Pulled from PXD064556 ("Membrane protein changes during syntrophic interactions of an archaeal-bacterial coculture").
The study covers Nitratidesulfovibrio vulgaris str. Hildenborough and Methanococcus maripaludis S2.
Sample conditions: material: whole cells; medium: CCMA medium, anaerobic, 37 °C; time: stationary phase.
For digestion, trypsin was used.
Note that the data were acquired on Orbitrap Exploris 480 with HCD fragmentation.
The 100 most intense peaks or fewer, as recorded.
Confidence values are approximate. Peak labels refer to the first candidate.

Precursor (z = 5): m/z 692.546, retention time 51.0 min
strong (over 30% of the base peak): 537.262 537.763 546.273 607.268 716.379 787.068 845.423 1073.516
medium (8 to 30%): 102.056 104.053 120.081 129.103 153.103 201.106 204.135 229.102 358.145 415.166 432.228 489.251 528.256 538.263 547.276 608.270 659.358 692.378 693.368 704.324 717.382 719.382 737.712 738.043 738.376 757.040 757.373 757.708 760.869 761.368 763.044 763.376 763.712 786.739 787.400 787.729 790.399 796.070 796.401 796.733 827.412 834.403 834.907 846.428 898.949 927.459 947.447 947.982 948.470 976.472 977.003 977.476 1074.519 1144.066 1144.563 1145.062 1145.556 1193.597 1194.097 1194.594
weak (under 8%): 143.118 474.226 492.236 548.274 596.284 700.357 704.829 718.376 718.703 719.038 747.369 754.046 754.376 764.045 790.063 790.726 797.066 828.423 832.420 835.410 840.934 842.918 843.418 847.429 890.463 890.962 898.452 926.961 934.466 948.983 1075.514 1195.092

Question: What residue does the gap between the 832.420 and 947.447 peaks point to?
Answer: For a gap of 115.027, the match is aspartate (D), with residue mass 115.027.

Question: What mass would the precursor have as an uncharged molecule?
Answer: The expression (m/z − 1.00728) × 5 evaluates to 3457.694 Da.

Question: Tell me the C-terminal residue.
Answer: Lysine, symbol K.

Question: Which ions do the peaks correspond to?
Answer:
ion	m/z
y2	204.14
y4	432.23
y5	489.25
y6	546.27
y7	659.36
y8	716.38
y9	845.42
y10	976.47
y11	1073.52
y11^2+	537.26
b4	492.24
b5	607.27
b6	704.32
b7	832.42
b8	947.45
b8^2+	474.23
b10^2+	596.28
b13^2+	760.87
b14^2+	834.40
b15^2+	898.45
b16^2+	947.98
b18^3+	700.36
b20^2+	1144.07
b20^3+	763.04
b21^2+	1193.60
b21^3+	796.07
y1-18	129.10
y9-18	827.41
y11-18^2+	528.26
PM-28 internal	201.11
PM internal	229.10
PME internal	358.15
PMEG internal	415.17
Imm-E	102.06
Imm-M	104.05
Imm-F	120.08
y11^2+ isotope	537.76
y11^2+ 2nd isotope	538.26
y6 isotope	547.28
b5 isotope	608.27
y8 isotope	717.38
b13^2+ isotope	761.37
b20^3+ isotope	763.38
b20^3+ 2nd isotope	763.71
b20^3+ 3rd isotope	764.05
b21^3+ isotope	796.40
b21^3+ 2nd isotope	796.73
b21^3+ 3rd isotope	797.07
b14^2+ isotope	834.91
b14^2+ 2nd isotope	835.41
y9 isotope	846.43
y9 2nd isotope	847.43
b15^2+ isotope	898.95
y10 isotope	977.48
y11 isotope	1074.52
y11 2nd isotope	1075.51
b20^2+ isotope	1144.56
b20^2+ 2nd isotope	1145.06
b20^2+ 3rd isotope	1145.56
b21^2+ isotope	1194.10
b21^2+ 2nd isotope	1194.59
b21^2+ 3rd isotope	1195.09

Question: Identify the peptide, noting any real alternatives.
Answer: MFGRDPKDPFSEIFKVFGMGVPMEGLGGPMGK
Assignment confidence: 99%

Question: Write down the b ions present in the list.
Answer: b4, b5, b6, b7, b8, b10, b13, b14, b15, b16, b18, b20 and b21.

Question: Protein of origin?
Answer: Heat shock protein Hsp20 (hsp20, Q6LZE5, Methanococcus maripaludis), residues 1 to 32.